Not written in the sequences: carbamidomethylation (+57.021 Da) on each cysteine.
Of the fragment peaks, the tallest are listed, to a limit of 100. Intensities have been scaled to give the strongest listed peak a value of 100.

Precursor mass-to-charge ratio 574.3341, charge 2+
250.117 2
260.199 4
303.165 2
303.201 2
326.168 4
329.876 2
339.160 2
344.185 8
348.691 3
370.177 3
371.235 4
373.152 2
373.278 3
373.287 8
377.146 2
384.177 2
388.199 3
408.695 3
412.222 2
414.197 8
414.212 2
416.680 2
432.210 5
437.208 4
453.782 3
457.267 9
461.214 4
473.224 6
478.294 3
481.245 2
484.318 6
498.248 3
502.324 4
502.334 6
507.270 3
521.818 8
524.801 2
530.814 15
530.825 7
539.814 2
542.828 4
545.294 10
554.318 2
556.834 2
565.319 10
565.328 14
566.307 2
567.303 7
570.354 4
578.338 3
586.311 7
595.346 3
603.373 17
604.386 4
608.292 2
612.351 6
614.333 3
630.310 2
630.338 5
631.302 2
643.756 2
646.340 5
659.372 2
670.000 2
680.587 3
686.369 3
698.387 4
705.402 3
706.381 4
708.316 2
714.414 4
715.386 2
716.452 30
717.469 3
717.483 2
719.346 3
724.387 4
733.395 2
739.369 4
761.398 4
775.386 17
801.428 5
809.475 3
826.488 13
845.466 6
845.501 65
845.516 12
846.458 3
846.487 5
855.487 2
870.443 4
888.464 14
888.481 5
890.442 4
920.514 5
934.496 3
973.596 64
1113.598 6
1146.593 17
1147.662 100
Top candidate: SSKELTELLK (secure)
Modified residues: none
Chemical formula: C50H90N12O18
Precursor error: +3.5 ppm
Observed mass: 1146.654 Da
Order not fixed by the main ion series: L9-K10
Peak annotations: 260.199 (y2) | 303.165 (b3) | 373.278 (y3) | 388.199 (b7(2+)) | 414.197 (b4-H2O) | 432.210 (b4) | 457.267 (int(LTEL)) | 473.224 (int(ELTE)) | 478.294 (y8-H2O(2+)) | 484.318 (y4-H2O) | 502.324 (y4) | 521.818 (y9-H2O(2+)) | 530.814 (y9(2+)) | 545.294 (b5) | 565.328 (prec-H2O(2+)) | 603.373 (y5) | 646.340 (b6) | 716.452 (y6) | 775.386 (b7) | 845.501 (y7) | 870.443 (b8-H2O) | 888.464 (b8) | 973.596 (y8) | 1147.662 (prec)

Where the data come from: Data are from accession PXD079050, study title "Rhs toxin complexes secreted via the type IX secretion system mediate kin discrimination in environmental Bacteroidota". organism=Chryseobacterium nematophagum. Protease: trypsin. What were the spectra measured on? timsTOF HT.